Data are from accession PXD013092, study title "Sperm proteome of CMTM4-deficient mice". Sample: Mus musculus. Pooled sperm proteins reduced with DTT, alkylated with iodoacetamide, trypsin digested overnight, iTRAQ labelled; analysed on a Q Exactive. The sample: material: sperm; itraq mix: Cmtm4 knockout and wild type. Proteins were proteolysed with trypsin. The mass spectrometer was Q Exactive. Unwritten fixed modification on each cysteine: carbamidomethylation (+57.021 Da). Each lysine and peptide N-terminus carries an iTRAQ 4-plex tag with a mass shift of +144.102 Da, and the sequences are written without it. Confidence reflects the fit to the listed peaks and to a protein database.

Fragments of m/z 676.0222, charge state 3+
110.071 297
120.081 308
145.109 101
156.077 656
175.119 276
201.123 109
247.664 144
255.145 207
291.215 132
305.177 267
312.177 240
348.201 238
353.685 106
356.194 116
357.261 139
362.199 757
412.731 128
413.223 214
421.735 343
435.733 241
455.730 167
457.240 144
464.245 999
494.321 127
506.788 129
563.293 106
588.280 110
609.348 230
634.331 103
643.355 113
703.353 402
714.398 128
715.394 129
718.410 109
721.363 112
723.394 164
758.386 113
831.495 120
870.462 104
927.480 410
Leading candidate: VIHDNFGIVEGLMTTVH
Confidence: 99%
PTMs: only the fixed ones
Molecular formula: C88[13C]3H144N23[15N]O26S
Monoisotopic mass: 2025.0475 Da
Share of listed intensity explained: 67%
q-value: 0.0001
Neutral mass: 2025.045 Da
Assigned peaks:
110.071 297 immonium H
120.081 308 immonium F
145.109 101 tag ion
156.077 656 y1
175.119 276 none
201.123 109 int TV
247.664 144 b3^2
255.145 207 y2
291.215 132 none
305.177 267 b4^2
312.177 240 none
348.201 238 none
353.685 106 b5-NH3^2
356.194 116 y3
357.261 139 b2
362.199 757 b5^2
412.731 128 none
413.223 214 none
421.735 343 none
435.733 241 b6^2
455.730 167 b7-NH3^2
457.240 144 y4
464.245 999 b7^2
494.321 127 b3
506.788 129 none
563.293 106 none
588.280 110 y5
609.348 230 b4
634.331 103 none
643.355 113 none
703.353 402 none
714.398 128 none
715.394 129 none
718.410 109 none
721.363 112 none
723.394 164 b5
758.386 113 y7
831.495 120 none
870.462 104 b6
927.480 410 b7